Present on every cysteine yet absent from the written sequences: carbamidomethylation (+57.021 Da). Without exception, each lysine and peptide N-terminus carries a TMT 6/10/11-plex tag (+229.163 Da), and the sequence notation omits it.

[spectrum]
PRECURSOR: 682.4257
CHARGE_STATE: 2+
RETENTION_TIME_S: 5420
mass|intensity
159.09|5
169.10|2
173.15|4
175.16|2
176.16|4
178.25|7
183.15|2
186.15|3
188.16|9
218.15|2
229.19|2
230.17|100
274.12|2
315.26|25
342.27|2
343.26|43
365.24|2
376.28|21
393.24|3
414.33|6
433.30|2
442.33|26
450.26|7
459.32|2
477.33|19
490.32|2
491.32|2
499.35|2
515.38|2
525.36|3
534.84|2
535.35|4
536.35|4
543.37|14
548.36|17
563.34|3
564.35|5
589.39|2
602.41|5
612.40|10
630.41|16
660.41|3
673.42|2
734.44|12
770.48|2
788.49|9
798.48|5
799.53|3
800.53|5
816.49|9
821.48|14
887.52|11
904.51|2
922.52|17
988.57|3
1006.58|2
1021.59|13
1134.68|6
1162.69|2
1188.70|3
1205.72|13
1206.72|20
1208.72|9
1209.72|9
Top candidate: LVTSWATK
Reliability: secure, 99%
Chemical formula: C58[13C]8H108N12[15N]2O16; Cleavages seen: 7 of 7; Source protein: Threonine aldolase (Dhaf_1081, B8FZR7); Protein positions: 319-326; Neutral mass: 1362.837 Da; Order not shown by the fragments: none
Ion assignments:
| m/z | ion |
|---|---|
| 159.09 | imm. W |
| 230.17 | cleaved tag |
| 274.12 | internal SW |
| 315.26 | a1 |
| 343.26 | b1 |
| 376.28 | y1 |
| 414.33 | a2 |
| 442.33 | b2 |
| 459.32 | y2-H2O |
| 477.33 | y2 |
| 515.38 | a3 |
| 525.36 | b3-H2O |
| 543.37 | b3 |
| 548.36 | y3 |
| 602.41 | a4 |
| 612.40 | b4-H2O |
| 630.41 | b4 |
| 673.42 | parent-H2O^2 |
| 734.44 | y4 |
| 788.49 | a5 |
| 798.48 | b5-H2O |
| 816.49 | b5 |
| 821.48 | y5 |
| 887.52 | b6 |
| 904.51 | y6-H2O |
| 922.52 | y6 |
| 988.57 | b7 |
| 1021.59 | y7 |

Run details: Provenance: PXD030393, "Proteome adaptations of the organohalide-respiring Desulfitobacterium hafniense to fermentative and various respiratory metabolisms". The sample material stems from Desulfitobacterium hafniense DCB-2. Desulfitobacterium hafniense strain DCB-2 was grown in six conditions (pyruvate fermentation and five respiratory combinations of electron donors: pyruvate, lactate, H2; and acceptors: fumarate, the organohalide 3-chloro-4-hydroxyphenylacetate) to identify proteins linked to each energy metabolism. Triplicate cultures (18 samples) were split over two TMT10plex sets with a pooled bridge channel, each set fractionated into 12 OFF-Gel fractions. The sample: strain: DCB-2; material: cells; extract: OFF-Gel peptide fraction; fraction: 12. The sample was digested using trypsin. Fragment spectra were generated by HCD and measured on Orbitrap Fusion Lumos.